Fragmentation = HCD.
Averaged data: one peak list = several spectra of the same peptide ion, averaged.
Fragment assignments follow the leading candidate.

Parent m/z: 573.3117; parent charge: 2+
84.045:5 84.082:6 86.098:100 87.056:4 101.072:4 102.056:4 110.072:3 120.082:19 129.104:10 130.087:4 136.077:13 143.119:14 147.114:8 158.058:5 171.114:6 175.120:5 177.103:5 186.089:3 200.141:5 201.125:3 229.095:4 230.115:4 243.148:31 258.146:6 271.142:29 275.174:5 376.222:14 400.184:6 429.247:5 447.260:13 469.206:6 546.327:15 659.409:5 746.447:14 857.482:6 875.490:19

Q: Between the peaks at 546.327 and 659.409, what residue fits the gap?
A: The gap is 113.082, which matches leucine or isoleucine (L/I), residue mass 113.084.

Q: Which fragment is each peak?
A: immonium E-H2O at 84.045, immonium K-NH3 at 84.082, immonium L/I at 86.098, immonium Q at 101.072, immonium E at 102.056, y(1)-H2O+ at 129.104, y(1)-NH3+ at 130.087, internal GI-CO at 143.119, y(1)+ at 147.114, b(2)+ at 158.058, internal GI at 171.114, internal SI at 201.125, internal TQ at 230.115, a(3)+ at 243.148, y(2)-NH3+ at 258.146, b(3)+ at 271.142, y(2)+ at 275.174, y(3)+ at 376.222, b(4)+ at 400.184, y(4)-H2O+ at 429.247, y(4)+ at 447.260, b(5)-H2O+ at 469.206, y(5)+ at 546.327, y(6)+ at 659.409, y(7)+ at 746.447, y(8)-H2O+ at 857.482, y(8)+ at 875.490

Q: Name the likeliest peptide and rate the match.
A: {"(+43.01)-GGIESIVATQK": "99%"}

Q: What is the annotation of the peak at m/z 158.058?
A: m/z 158.058, ion b(2)+, the first 2 residues (GG), charge 1+.

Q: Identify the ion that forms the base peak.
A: At m/z 86.098 the ion is immonium L/I, which denotes the immonium ion of leucine or isoleucine.

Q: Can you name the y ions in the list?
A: y1, y2, y3, y4, y5, y6, y7 and y8.